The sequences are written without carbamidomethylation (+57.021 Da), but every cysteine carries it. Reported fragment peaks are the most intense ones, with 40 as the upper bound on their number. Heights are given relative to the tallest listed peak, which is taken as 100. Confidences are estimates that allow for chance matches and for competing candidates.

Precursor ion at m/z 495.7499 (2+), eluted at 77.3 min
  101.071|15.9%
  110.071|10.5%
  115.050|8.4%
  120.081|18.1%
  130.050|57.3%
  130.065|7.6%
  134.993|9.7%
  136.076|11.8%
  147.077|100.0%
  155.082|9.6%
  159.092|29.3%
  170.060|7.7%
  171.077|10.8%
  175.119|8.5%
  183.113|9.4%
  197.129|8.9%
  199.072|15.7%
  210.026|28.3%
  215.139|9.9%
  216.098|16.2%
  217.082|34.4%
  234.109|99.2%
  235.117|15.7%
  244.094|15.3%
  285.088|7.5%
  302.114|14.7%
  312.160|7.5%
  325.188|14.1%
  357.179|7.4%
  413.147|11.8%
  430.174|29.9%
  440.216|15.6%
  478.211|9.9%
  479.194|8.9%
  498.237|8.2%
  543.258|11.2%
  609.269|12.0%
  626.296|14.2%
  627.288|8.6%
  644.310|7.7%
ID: WDQLTLSQ
Assignment confidence: 99%
Alternative assignments: nothing close
Modified residues: none; Formula: C44H67N11O15; Monoisotopic mass: 989.4818 Da; Precursor mass error: +3.5 ppm; Intensity explained: 65%; Bonds covered: 6 of 7; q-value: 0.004; Source protein: Metalloproteinase inhibitor 3 (TIMP3, P35625); Precursor neutral mass: 989.485 Da; Termini: one end was not made by the enzyme; Order not shown by the fragments: W1-D2
Assignments:
  101.071|15.9% immonium Q
  110.071|10.5% ?
  115.050|8.4% ?
  120.081|18.1% ?
  130.050|57.3% y1-NH3
  130.065|7.6% ?
  134.993|9.7% ?
  136.076|11.8% ?
  147.077|100.0% y1
  155.082|9.6% ?
  159.092|29.3% immonium W
  170.060|7.7% ?
  171.077|10.8% ?
  175.119|8.5% ?
  183.113|9.4% ?
  197.129|8.9% int(LT-H2O)
  199.072|15.7% ?
  210.026|28.3% ?
  215.139|9.9% int(LT)
  216.098|16.2% y2-H2O
  217.082|34.4% y2-NH3
  234.109|99.2% y2
  235.117|15.7% ?
  244.094|15.3% int(DQ)
  285.088|7.5% ?
  302.114|14.7% b2
  312.160|7.5% ?
  325.188|14.1% ?
  357.179|7.4% int(DQL)
  413.147|11.8% b3-NH3
  430.174|29.9% b3
  440.216|15.6% ?
  478.211|9.9% ?
  479.194|8.9% ?
  498.237|8.2% ?
  543.258|11.2% b4
  609.269|12.0% ?
  626.296|14.2% b5-H2O
  627.288|8.6% ?
  644.310|7.7% b5

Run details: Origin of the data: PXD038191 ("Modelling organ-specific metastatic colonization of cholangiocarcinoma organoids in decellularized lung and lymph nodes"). Sample species: Homo sapiens. Decellularized human lung and lymph node extracellular matrix scaffolds were profiled by proteomics to define tissue-specific ECM composition. The scaffolds serve as a model of metastatic colonization by cholangiocarcinoma organoids. This deposit covers the decellularized tissue samples, label-free. Sample conditions: material: decellularized lung tissue. The peptides come from proteins digested with trypsin. MS2 spectra: HCD, acquired on Orbitrap Fusion Lumos.